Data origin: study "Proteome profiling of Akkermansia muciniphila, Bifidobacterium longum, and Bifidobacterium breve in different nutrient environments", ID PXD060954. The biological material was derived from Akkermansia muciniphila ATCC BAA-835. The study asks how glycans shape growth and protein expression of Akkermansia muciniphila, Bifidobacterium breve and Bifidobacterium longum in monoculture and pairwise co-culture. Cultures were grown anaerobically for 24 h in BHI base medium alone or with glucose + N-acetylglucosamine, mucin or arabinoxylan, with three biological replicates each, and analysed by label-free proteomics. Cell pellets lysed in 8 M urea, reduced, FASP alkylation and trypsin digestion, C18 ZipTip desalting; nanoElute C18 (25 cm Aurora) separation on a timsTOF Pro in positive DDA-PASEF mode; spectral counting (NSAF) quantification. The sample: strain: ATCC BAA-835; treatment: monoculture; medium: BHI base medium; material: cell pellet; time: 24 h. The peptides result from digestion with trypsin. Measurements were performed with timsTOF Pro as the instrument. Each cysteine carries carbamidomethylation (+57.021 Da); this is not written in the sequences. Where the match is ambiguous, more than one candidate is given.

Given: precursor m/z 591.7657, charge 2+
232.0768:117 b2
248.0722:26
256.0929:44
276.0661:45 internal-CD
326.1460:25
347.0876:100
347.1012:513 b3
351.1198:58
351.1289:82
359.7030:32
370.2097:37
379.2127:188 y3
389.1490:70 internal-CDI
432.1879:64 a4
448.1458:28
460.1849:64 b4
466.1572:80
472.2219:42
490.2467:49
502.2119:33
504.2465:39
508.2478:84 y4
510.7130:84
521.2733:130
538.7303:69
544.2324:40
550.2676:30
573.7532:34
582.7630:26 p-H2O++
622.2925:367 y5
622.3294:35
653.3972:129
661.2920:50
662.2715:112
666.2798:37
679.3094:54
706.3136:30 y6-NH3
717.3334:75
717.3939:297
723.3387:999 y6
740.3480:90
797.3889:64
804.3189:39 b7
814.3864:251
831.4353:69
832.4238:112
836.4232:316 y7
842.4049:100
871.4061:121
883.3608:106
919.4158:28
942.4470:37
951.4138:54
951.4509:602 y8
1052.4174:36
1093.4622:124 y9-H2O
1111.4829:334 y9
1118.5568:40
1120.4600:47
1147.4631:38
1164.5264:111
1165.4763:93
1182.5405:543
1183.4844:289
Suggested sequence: ACDITNEGFR, confident, 99%
Mods: only the fixed ones
Elemental formula: C48H75N15O18S
Calculated monoisotopic mass: 1181.5135 Da
Explained intensity: 49%
Cleavages seen: 7 of 9
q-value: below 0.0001
Source protein: Xaa-Pro aminopeptidase (Amuc_1106, B2UR47)
Protein positions: 188-197
Protein's organism: Akkermansia muciniphila
Precursor neutral mass: 1181.517 Da